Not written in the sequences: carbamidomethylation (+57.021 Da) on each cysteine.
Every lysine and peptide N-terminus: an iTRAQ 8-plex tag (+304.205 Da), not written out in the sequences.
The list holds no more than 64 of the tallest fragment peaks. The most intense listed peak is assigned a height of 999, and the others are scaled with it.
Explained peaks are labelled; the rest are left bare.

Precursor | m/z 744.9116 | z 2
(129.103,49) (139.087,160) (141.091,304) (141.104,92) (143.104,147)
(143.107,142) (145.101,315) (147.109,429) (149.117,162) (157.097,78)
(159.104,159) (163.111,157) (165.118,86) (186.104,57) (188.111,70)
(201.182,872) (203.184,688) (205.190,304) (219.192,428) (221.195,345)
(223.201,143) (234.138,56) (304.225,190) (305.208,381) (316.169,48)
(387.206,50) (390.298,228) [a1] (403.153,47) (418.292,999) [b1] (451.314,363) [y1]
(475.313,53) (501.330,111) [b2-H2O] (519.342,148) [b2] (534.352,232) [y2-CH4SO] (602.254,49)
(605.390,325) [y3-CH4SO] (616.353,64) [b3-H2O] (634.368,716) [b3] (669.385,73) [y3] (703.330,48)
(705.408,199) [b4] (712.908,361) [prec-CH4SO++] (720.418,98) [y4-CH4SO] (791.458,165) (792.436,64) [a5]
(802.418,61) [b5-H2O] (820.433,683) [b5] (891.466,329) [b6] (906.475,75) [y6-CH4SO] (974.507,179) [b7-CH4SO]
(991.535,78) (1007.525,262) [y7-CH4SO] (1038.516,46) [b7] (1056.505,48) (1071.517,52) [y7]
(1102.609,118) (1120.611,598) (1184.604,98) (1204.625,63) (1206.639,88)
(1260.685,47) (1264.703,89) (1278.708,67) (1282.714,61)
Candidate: LTDADAM(ox)K
Confidence in the match: 99%
PTMs: oxidation on M7 | Calculated monoisotopic mass: 1487.8115 Da | Mass error: -1.9 ppm | Bonds covered: 7 of 7 | Observed mass: 1487.809 Da | Order not fixed by the main ion series: none

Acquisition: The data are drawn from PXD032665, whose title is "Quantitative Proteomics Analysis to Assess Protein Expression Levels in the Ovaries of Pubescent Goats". The sample was obtained from Capra hircus. Conditions of this sample: strain: Anhui white goat; material: ovary; itraq mix: prepubertal and pubertal ovaries. Digestion was done with trypsin. What were the spectra measured on? Q Exactive HF.